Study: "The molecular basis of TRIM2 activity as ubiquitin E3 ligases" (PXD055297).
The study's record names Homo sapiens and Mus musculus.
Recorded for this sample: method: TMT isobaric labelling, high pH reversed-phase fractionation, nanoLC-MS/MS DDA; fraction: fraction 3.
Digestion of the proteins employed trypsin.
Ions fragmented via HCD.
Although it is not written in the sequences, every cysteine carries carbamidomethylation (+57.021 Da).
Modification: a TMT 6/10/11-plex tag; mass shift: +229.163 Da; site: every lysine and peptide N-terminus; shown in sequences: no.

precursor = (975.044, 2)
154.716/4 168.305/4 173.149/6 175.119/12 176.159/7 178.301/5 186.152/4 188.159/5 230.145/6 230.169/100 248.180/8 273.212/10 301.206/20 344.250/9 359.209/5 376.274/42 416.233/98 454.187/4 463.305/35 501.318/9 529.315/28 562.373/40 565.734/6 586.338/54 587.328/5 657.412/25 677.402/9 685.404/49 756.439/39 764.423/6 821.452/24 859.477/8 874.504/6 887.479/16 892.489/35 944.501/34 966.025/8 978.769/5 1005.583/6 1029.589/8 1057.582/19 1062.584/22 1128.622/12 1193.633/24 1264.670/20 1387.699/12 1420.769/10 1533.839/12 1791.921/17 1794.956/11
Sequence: ADIGVAMGIAGSDVSK
Chance of being right: 0.99
Competing matches: none
Mods: only the fixed ones; Molecular formula: C78[13C]8H147N19[15N]2O27S; Theoretical neutral mass: 1948.0705 Da; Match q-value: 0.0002
Assignments:
376.27 → y1
463.31 → y2
562.37 → y3
677.40 → y4
764.42 → y5
821.45 → y6
892.49 → y7
1062.58 → y9
1193.63 → y10
1264.67 → y11
1420.77 → y13
1533.84 → y14
301.21 → b1
416.23 → b2
529.32 → b3
586.34 → b4
685.40 → b5
756.44 → b6
887.48 → b7
944.50 → b8
1057.58 → b9
1128.62 → b10
1387.70 → b13
273.21 → a1
501.32 → a3
657.41 → a5
1029.59 → a9
966.03 → precursor-H2O 2+
230.17 → tag ion